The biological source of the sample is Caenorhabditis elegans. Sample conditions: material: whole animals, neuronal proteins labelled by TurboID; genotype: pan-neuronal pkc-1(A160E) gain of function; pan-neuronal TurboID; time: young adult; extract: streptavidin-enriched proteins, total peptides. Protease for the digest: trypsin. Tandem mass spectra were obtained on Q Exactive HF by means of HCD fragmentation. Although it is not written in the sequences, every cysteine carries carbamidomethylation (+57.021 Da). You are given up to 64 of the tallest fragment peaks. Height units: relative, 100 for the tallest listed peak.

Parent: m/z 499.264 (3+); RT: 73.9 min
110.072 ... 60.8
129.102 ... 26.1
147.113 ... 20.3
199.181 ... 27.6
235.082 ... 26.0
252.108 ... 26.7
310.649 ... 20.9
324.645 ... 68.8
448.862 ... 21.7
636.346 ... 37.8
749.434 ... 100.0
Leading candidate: NHTGTHVLNYALR
Estimated confidence: fairly high
PTMs: none
Formula: C65H102N22O19
Explained intensity: 73%
Cleavages seen: 4 of 12
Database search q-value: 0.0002
Protein: Alanine--tRNA ligase, cytoplasmic (aars-2, O01541)
Position in protein: 605-617
Protein's organism: Caenorhabditis elegans
Order taken from the database: N1-H2, T3-H6, N9-R13
Assignments:
749.434: y6
324.645: b6++
110.072: imm H
636.346: y5
252.108: b2
235.082: b2-NH3